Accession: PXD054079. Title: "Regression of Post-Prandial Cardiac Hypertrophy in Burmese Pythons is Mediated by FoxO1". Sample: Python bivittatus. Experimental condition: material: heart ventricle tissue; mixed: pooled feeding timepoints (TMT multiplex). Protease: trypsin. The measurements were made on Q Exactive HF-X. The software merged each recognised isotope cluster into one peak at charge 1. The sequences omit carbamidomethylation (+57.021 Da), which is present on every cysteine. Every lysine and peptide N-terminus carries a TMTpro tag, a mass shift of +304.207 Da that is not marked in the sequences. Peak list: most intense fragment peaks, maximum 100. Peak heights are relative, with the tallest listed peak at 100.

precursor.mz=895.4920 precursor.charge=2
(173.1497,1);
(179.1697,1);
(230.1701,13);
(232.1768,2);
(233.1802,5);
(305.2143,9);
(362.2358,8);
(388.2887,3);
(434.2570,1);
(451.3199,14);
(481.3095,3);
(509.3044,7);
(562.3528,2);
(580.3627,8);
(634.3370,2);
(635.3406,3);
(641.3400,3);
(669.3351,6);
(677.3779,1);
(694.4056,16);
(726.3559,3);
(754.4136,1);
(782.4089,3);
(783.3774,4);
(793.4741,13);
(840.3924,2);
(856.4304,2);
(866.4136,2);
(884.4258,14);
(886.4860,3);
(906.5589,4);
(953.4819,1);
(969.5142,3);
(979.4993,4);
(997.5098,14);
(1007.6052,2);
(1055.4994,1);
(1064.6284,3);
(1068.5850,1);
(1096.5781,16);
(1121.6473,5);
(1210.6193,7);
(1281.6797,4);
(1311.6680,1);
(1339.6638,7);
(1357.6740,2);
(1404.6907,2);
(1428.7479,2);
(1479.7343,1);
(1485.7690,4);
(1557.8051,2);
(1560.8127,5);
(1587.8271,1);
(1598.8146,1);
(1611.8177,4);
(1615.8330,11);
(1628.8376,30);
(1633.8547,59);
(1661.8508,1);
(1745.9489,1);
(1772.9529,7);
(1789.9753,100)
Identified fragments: 451.3199 = y1, 580.3627 = y2, 694.4056 = y3, 793.4741 = y4, 906.5589 = y5, 1007.6052 = y6, 1064.6284 = y7, 1121.6473 = y8, 1281.6797 = y9, 641.3400 = y9²⁺, 1428.7479 = y10, 362.2358 = b1, 509.3044 = b2, 669.3351 = b3, 726.3559 = b4, 783.3774 = b5, 884.4258 = b6, 997.5098 = b7, 1096.5781 = b8, 1210.6193 = b9, 1339.6638 = b10, 562.3528 = y2-H2O, 677.3779 = y3-NH3, 866.4136 = b6-H2O, 979.4993 = b7-H2O, 481.3095 = a2, 856.4304 = a6, 969.5142 = a7, 1068.5850 = a8, 1311.6680 = a10, 886.4860 = prec-H2O²⁺, 1789.9753 = prec, 305.2143 = cleaved tag
Candidate: GFCGGTIVNEK [near certain, 99%]
Modifications: only the fixed ones
Molecular formula: C66[13C]14H130N16[15N]4O23S
Theoretical neutral mass: 1788.9690 Da
Precursor mass error: +0.3 ppm
Bond coverage: 10 of 10
Species: Python bivittatus
Order not shown by the fragments: none